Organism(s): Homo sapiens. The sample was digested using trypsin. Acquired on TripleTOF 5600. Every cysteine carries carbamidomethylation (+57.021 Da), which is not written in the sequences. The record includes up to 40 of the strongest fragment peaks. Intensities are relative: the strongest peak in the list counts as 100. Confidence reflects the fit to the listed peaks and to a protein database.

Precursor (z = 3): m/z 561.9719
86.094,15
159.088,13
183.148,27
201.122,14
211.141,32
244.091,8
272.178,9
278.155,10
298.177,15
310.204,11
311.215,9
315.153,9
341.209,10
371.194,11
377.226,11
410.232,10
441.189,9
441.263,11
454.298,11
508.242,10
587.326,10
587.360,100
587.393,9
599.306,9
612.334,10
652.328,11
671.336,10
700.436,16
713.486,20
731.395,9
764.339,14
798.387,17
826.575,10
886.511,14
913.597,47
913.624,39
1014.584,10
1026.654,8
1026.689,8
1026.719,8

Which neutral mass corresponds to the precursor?
1682.894 Da, where the mass equals 3 times (m/z − 1.00728).

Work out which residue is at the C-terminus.
The residue is lysine (K).

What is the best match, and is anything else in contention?
EVLEQAGAWIPLVMK - 99%

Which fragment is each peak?
  278.155 y2
  377.226 y3
  587.360 y5
  700.436 y6
  886.511 y7
  1014.584 y9
  599.306 b5
  798.387 b8
  652.328 b6-H2O
  201.122 a2
  371.194 int(LEQ)
  86.094 L/I immonium

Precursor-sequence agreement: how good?
Calculated m/z: 561.9761; error: -7.5 ppm.